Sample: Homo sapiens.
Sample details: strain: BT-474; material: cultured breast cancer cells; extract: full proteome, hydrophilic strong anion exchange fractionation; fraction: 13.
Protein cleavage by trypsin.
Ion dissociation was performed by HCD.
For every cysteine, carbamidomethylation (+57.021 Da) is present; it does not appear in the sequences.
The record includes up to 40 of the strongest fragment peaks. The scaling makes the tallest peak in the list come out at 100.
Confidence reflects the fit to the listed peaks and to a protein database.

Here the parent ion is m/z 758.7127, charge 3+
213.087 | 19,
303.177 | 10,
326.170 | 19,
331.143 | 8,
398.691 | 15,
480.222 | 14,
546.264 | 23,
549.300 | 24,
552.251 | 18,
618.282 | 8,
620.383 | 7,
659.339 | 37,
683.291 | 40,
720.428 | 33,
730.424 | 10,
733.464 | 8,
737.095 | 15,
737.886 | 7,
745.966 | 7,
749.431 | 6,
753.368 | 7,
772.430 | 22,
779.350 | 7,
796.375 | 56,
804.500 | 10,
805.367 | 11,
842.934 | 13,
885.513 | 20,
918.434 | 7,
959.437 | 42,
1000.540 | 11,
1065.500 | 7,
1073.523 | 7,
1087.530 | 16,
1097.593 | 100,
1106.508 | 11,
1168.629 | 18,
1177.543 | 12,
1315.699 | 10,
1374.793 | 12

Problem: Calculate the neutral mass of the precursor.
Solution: Subtract 1.00728 from the m/z and multiply the result by 3: 2273.116 Da.

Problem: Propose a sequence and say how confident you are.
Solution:
#1 (+43.01)-HVSGQMLYFAPDLILNEQR | firm

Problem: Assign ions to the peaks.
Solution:
* 303.18 = y2
* 546.26 = y4
* 772.43 = y6
* 885.51 = y7
* 1000.54 = y8
* 1097.59 = y9
* 549.30 = y9++
* 1168.63 = y10
* 1315.70 = y11
* 552.25 = b5
* 683.29 = b6
* 796.38 = b7
* 398.69 = b7++
* 959.44 = b8
* 480.22 = b8++
* 1106.51 = b9
* 1177.54 = b10
* 779.35 = b7-NH3
* 213.09 = PD internal
* 326.17 = PDL internal

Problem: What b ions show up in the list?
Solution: b5, b6, b7, b8, b9 and b10.

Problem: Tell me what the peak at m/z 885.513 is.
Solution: m/z 885.513 corresponds to y7, i.e. the last 7 residues (LILNEQR), charge 1+.